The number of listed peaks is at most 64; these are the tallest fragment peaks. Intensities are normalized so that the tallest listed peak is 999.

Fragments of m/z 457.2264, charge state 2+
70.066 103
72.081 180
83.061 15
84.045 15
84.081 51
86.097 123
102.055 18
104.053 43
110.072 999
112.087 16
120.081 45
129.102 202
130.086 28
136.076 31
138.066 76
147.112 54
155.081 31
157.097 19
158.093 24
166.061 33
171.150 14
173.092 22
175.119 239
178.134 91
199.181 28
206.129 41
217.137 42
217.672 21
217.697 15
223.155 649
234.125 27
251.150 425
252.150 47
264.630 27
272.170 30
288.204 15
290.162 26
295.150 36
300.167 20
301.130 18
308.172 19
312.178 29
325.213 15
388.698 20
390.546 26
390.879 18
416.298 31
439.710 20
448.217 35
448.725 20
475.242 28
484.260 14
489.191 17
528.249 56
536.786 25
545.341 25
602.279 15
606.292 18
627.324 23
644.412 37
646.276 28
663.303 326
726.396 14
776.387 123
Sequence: HLGMYHR
Probability correct: 99%
Modifications: none
Chemical formula: C40H60N14O9S
Calculated mass: 912.4388 Da
Precursor error: -0.6 ppm
Share of listed intensity explained: 66%
Backbone bonds with an ion: 6 of 6
Measured neutral mass: 912.438 Da
Order not fixed by the main ion series: none
Labelled peaks:
86.097  immonium L/I
104.053  immonium M
110.072  immonium H
112.087  immonium R-NH3
136.076  immonium Y
158.093  y1-NH3
175.119  y1
223.155  a2
251.150  b2
290.162  b3-H2O
295.150  y2-NH3
301.130  YH internal
308.172  b3
312.178  y2
388.698  y6^2
448.217  p-H2O^2
475.242  y3
489.191  GMYH internal
602.279  b5
646.276  y5-NH3
663.303  y5
776.387  y6

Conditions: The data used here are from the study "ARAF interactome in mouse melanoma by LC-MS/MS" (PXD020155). Source species: Mus musculus. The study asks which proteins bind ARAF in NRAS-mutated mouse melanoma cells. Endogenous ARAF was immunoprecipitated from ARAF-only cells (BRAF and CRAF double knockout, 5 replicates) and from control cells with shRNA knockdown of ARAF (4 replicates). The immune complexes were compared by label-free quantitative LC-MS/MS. The sample: strain: NRAS-mutated mouse melanoma cells; material: cultured melanoma cells; medium: HAM F-12 with 10% fetal bovine serum; extract: anti-ARAF immunoprecipitation, on-bead tryptic digest. Protease: trypsin. Instrument and fragmentation method: Q Exactive HF-X, HCD.